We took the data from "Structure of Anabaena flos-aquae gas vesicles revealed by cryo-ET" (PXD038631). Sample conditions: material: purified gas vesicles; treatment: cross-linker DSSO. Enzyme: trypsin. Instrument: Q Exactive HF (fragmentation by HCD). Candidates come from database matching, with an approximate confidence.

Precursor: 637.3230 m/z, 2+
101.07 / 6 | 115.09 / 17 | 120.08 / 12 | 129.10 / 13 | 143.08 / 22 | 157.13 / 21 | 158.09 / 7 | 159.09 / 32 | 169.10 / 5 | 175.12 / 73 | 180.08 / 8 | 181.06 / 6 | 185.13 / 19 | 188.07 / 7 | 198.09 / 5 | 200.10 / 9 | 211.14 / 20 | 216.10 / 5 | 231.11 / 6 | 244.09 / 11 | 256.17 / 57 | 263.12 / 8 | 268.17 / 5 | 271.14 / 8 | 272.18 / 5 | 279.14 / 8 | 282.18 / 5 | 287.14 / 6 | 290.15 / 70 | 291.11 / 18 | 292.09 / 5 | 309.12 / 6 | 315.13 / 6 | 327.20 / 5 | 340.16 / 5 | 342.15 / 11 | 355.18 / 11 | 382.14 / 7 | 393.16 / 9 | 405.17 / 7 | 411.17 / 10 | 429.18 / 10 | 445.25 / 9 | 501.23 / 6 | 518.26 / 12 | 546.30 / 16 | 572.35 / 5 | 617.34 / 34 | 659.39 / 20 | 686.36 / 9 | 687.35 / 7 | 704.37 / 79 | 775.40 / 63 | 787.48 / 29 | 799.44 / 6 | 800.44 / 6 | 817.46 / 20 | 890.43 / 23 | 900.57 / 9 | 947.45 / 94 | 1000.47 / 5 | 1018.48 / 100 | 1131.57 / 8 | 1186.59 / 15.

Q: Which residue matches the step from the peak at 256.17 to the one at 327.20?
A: The interval measures 71.03 and matches alanine (A), residue mass 71.04.

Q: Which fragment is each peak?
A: 1018.48: y10, 947.45: y9, 175.12: y1, 290.15: y2, 775.40: y7, 256.17: b3, 890.43: y8, 143.08: b2, 157.13: internal-AI-CO, 185.13: internal-AI, 115.09: a2, 518.26: y4, 244.09: internal-AGD, 1131.57: y11, 405.17: y3, 158.09: y1-NH3, 501.23: y4-NH3, 315.13: internal-AGDA, 327.20: b4, 1000.47: y10-H2O

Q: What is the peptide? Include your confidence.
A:
1. AAIAGDASVLDDR, probability 0.99

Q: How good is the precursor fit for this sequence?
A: The m/z should be 637.3228 in theory, so the error is +0.4 ppm.

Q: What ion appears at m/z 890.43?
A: The signal at m/z 890.43 corresponds to y8, namely the last 8 residues (DASVLDDR), charge 1+.